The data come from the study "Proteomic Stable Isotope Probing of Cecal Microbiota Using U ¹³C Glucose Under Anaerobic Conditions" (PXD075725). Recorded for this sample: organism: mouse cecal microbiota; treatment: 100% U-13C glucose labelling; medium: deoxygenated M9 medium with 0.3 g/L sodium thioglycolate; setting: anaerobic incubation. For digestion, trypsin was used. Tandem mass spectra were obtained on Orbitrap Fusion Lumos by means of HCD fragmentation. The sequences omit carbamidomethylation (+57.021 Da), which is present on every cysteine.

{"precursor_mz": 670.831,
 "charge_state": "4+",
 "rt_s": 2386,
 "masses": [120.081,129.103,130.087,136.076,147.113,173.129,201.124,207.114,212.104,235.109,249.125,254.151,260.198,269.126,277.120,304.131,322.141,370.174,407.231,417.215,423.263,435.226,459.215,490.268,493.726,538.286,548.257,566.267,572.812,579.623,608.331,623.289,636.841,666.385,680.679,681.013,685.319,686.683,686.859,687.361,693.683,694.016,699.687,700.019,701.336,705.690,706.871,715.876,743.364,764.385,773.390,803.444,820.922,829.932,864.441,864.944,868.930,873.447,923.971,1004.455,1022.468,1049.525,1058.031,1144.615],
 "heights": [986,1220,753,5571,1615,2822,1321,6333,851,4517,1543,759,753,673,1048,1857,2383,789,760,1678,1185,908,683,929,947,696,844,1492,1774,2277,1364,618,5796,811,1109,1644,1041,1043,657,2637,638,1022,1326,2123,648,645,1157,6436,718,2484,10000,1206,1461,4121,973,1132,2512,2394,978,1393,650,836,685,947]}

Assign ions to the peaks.
147.113: y1 +K
260.198: y2 +I
423.263: y3 +Y
538.286: y4 +D
666.385: y5 +K
803.444: y6 +H
1144.615: y10
572.812: y10++
608.331: y11++ +A
636.841: y12++ +G
687.361: y13++ +T
715.876: y14++ +G
773.390: y15++ +D
829.932: y16++ +L
873.447: y17++ +S
923.971: y18++ +T
686.683: y20+++ +PN
1058.031: y21++ +G
705.690: y21+++
235.109: b2 +YA
322.141: b3 +S
435.226: b4 +L
566.267: b5 +M
623.289: b6 +G
1022.468: b10
129.103: y1-H2O
130.087: y1-NH3
706.871: y14-H2O++
764.385: y15-H2O++
820.922: y16-H2O++
864.441: y17-H2O++
1049.525: y21-NH3++
304.131: b3-H2O
417.215: b4-H2O
548.257: b5-H2O
1004.455: b10-H2O
207.114: a2
407.231: a4
173.129: internal-SL-CO
201.124: internal-SL
212.104: internal-PN
269.126: internal-GPN
370.174: internal-GPNT
136.076: imm Y
864.944: y17-H2O++ 13C

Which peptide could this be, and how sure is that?
YASLMGPNTSLDGTGAGGNIHKDYIK [very high, 99%]